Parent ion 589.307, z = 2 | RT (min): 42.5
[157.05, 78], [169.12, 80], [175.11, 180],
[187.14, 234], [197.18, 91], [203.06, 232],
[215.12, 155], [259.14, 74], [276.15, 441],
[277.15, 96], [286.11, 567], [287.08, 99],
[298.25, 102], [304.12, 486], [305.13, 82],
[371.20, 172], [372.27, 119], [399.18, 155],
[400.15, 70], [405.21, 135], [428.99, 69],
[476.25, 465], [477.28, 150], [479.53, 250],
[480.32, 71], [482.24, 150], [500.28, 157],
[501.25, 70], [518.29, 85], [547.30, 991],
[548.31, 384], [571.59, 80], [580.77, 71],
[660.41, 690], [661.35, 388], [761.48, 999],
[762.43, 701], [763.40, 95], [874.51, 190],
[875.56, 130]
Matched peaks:
y7: 761.48
y5: 547.30
y6: 660.41
b3-H2O: 286.11
b3: 304.12
y4: 476.25
y2 or a3: 276.15
y6 isotope: 661.35
y5 isotope: 548.31
b2: 203.06
y8: 874.51
y1 or a2: 175.11
b5-H2O: 500.28
b4-H2O: 399.18
y4 isotope: 477.28
y3: 405.21
y8 isotope: 875.56
b5: 518.29
y1-H2O: 157.05
y2-NH3: 259.14
y8-H2O^2: 428.99
Possible sequences:
1. SDTLTLAAETR (confident)
Formula: C48H84N14O20
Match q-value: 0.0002
Observed mass: 1176.599 Da
Order taken from the database: S1-D2, E9-R11

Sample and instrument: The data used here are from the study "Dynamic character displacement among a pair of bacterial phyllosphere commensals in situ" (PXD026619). The study covers Rhizobium sp. Leaf68 and Sphingomonas sp. Leaf257. The protease here was trypsin. Measured on Orbitrap Fusion (HCD). Fragments were measured at unit resolution, so match them within 0.5 m/z.